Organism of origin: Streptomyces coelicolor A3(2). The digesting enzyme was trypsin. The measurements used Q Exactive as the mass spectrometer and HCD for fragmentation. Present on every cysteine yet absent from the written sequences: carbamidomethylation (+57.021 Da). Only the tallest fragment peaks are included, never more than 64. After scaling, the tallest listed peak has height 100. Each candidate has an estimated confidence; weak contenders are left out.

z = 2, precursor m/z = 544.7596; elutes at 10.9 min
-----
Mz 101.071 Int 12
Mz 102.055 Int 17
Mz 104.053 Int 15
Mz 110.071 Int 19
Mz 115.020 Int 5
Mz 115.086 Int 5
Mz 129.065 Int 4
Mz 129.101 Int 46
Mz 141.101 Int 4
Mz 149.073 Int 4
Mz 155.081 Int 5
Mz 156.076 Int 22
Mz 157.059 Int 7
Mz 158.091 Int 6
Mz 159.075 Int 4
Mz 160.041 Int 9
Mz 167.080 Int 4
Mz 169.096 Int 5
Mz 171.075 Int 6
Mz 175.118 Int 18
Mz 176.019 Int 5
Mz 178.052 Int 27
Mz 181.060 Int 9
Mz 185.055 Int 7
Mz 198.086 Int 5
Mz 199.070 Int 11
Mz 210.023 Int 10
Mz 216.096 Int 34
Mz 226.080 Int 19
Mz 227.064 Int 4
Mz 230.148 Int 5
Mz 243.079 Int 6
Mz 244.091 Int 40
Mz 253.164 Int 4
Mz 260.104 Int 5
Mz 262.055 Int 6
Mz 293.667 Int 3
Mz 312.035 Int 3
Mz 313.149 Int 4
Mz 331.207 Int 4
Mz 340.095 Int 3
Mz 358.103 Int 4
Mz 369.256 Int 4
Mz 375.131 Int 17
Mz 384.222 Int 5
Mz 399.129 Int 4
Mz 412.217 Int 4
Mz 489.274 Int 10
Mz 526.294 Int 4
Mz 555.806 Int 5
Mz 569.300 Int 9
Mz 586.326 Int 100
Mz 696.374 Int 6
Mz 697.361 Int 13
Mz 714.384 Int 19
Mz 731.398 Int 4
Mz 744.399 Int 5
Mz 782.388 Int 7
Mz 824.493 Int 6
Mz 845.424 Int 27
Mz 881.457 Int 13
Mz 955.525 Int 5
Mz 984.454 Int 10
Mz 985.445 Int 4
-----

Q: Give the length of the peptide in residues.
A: It contains 10 residues.

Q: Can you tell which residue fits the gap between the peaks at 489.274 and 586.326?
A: A gap of 97.052 fits proline (P), residue mass 97.053.

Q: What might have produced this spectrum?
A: NEMQPGTGVR
Conf.: 99%

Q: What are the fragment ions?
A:
mz,ion
101.07,imm Q
102.06,imm E
104.05,imm M
155.08,internal-PG
158.09,y1-NH3+
159.08,internal-GT
175.12,y1+
216.10,a2+
226.08,b2-H2O+
227.06,b2-NH3+
244.09,b2+
260.10,internal-MQ
293.67,y6++
313.15,internal-PGTG
331.21,y3+
358.10,b3-NH3+
375.13,b3+
412.22,internal-PGTGV
489.27,y5+
569.30,y6-NH3+
586.33,y6+
696.37,y7-H2O+
697.36,y7-NH3+
714.38,y7+
845.42,y8+

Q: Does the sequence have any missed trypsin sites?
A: No, none.

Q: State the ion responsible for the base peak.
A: m/z 586.326 is identified as y6+, representing the last 6 residues (PGTGVR), charge 1+.

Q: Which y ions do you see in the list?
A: y1, y3, y5, y6, y7 and y8.